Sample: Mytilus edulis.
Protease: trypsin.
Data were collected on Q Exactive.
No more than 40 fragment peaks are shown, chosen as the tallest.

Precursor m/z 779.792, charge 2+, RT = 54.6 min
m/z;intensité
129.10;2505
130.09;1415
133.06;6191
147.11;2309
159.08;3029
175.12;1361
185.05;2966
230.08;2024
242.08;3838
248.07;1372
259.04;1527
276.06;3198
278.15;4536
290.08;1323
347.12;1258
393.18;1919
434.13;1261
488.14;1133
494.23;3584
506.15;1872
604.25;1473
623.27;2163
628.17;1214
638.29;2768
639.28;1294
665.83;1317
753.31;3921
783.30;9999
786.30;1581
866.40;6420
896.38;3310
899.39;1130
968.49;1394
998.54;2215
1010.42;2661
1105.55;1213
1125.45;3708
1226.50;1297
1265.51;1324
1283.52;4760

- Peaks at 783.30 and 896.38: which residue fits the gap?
  The match is leucine or isoleucine (L/I): gap 113.08, residue mass 113.08.

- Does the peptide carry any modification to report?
  Yes, it bears carbamidomethylation on C2 and carbamidomethylation on C8.

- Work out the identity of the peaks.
  y1 147.11
y2 278.15
y3 393.18
y4 494.23
y5 623.27
y6 783.30
y7 896.38
y8 1010.42
y9 1125.45
y10 1226.50
y11 1283.52
b2 276.06
b4 434.13
y1-H2O 129.10
y1-NH3 130.09
y11-H2O 1265.51
a2 248.07
internal-GT 159.08
internal-DN 230.08
internal-C[+57.0215]E 290.08
internal-C[+57.0215]ETD 506.15

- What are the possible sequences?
  DC[+57.0215]GTDNIC[+57.0215]ETDMK (prob. 0.99)

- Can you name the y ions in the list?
  y1, y2, y3, y4, y5, y6, y7, y8, y9, y10 and y11.

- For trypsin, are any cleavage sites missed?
  No missed cleavages.

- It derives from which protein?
  Uncharacterized protein (MEDL_39, A0A8S3PP26), residues 456 to 468.

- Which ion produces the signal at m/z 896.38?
  At m/z 896.38: y7, corresponding to the last 7 residues (ICETDMK), charge 1+.